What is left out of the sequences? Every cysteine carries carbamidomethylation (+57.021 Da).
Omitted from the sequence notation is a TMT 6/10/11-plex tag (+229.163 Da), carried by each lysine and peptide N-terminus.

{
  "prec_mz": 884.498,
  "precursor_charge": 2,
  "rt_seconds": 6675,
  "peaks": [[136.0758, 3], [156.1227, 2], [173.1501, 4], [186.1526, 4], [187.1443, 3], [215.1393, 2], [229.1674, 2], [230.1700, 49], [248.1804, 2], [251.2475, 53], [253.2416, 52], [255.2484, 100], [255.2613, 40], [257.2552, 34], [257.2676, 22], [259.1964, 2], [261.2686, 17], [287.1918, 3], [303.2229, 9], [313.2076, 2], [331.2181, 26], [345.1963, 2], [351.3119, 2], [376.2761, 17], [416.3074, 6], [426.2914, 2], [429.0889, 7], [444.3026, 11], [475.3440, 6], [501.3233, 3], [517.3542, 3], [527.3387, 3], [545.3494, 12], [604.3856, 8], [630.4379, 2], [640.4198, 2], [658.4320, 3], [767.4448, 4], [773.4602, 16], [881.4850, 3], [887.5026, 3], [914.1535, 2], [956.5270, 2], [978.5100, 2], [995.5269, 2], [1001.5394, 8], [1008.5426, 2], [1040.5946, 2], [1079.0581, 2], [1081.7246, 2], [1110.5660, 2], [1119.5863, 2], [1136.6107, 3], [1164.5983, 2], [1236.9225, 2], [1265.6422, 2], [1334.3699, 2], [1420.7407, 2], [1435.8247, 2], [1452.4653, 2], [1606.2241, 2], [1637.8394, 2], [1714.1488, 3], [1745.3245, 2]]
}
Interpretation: TITLDNNYEVK, probability 0.99
Modified residues: only the fixed ones
Formula: C73[13C]8H132N16[15N]2O25
Theoretical neutral mass: 1766.9820 Da
From protein: Pre-mRNA-processing factor 19 (A0A3Q2CVW4)
Organism: Cyprinodon variegatus
Measured neutral mass: 1766.981 Da
Peaks accounted for:
* 136.0758 = immonium Y
* 230.1700 = whole tag
* 303.2229 = a1
* 331.2181 = b1
* 376.2761 = y1
* 416.3074 = a2
* 426.2914 = b2-H2O
* 444.3026 = b2
* 475.3440 = y2
* 517.3542 = a3
* 527.3387 = b3-H2O
* 545.3494 = b3
* 604.3856 = y3
* 630.4379 = a4
* 640.4198 = b4-H2O
* 658.4320 = b4
* 767.4448 = y4
* 773.4602 = b5
* 881.4850 = y5
* 887.5026 = b6
* 978.5100 = y6-NH3
* 995.5269 = y6
* 1001.5394 = b7
* 1110.5660 = y7
* 1136.6107 = a8
* 1164.5983 = b8
* 1420.7407 = y10-NH3

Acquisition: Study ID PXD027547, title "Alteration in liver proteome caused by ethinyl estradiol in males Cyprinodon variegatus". The origin of the sample is Cyprinodon variegatus. Conditions of this sample: run type: fraction series; material: liver; sex: male; TMT mix: 5 ethinyl estradiol 100 ng/L pools and 5 solvent control (DMSO) pools; time: 7 days exposure. Protease used: trypsin. Spectra were acquired on LTQ Orbitrap Elite.